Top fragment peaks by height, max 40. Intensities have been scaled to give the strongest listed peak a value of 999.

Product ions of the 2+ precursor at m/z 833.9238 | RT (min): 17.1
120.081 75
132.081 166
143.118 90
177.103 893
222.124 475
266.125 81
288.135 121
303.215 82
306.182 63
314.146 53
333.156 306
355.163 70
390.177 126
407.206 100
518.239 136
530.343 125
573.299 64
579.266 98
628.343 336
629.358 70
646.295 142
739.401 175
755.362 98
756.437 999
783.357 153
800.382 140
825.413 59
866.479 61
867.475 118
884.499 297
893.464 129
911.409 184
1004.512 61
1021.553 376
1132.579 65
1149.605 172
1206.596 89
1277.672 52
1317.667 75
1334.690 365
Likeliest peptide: (cam)-FQGQQHQPEQVRK
Confidence: leaning
Measured neutral mass: 1665.833 Da
Identified fragments:
ion	m/z
immonium F	120.081
a1	177.103
internal-QH	266.125
y2	303.215
internal-QGQ	314.146
b2	333.156
internal-QPE	355.163
b3	390.177
b4	518.239
y4	530.343
b5	646.295
y6-17	739.401
a6	755.362
y6	756.437
b6	783.357
precursor-17^2	825.413
y7-18	866.479
y7-17	867.475
y7	884.499
b7	911.409
y8	1021.553
y9-17	1132.579
y9	1149.605
y10	1277.672
y11-17	1317.667
y11	1334.690

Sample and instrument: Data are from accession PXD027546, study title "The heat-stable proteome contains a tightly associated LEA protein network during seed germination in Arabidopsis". Organism of origin: Arabidopsis thaliana. Sample conditions: strain: Col-0; genotype: wild type; extract: heat-stable protein fraction. Digestion protease: trypsin. Note that the data were acquired on Q Exactive HF with HCD fragmentation.